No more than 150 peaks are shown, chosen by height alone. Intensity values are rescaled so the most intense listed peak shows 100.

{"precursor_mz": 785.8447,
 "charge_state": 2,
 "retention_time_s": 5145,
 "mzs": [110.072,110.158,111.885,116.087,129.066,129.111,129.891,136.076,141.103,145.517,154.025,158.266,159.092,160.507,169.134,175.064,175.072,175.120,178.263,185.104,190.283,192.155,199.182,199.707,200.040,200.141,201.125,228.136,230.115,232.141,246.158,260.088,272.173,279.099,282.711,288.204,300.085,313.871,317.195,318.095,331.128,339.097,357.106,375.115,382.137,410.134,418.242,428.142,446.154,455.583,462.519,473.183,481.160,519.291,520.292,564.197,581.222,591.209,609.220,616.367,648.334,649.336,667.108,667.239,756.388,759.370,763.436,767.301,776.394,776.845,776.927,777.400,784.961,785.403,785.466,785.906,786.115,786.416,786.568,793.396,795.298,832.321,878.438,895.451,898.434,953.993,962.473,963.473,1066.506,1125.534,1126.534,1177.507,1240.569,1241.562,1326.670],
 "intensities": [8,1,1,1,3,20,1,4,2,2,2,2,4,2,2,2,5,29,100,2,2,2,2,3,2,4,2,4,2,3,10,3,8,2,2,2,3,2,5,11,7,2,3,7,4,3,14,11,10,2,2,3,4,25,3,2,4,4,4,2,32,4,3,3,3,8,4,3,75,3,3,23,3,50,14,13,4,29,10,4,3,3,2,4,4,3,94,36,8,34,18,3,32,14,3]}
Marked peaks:
175.12  y1+ +R
246.16  y2+ +A
317.20  y3+ +A
418.24  y4+ +T
519.29  y5+ +T
648.33  y6+ +E
776.39  y7+ +Q
962.47  y8+ +W
1125.53  y9+ +Y
1240.57  y10+ +D
129.07  b2+ +AG
331.13  b4+ +N[Deamidated]S
446.15  b5+ +D
609.22  b6+ +Y
795.30  b7+ +W
759.37  y7-NH3+
428.14  b5-H2O+
591.21  b6-H2O+
581.22  a6+
767.30  a7+
776.85  precursor-H2O++
260.09  int(GN[Deamidated]S)
279.10  int(DY)
300.09  int(N[Deamidated]SD-H2O)
318.10  int(N[Deamidated]SD)
375.12  int(GN[Deamidated]SD)
481.16  int(N[Deamidated]SDY)
136.08  imm Y
159.09  imm W
520.29  y5+ iso1
649.34  y6+ iso1
777.40  y7+ iso1
963.47  y8+ iso1
1126.53  y9+ iso1
1241.56  y10+ iso1
Shortlist:
  AGN[Deamidated]SDYWQETTAAR 0.98
Modified residues: deamidation on N3; Chemical formula: C66H95N19O26; Monoisotopic mass: 1569.6696 Da; Mass error: +3.4 ppm; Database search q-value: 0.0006; Protein match: Probable peptide ABC transporter, substrate-binding protein (RHE_CH00175, Q2KDT6); Position in protein: 280-293; Protein's organism: Rhizobium etli; Stretches of unproven order: A1-G2, N3-S4

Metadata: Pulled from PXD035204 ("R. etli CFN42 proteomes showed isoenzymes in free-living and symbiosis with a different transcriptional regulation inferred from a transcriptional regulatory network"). Species: Rhizobium etli CFN 42. The sample: strain: CFN42; material: bacteroids from root nodules; setting: symbiosis with Phaseolus vulgaris; time: 18 days post-inoculation. Protein digestion was performed with trypsin. Recorded with HCD fragmentation (instrument: LTQ).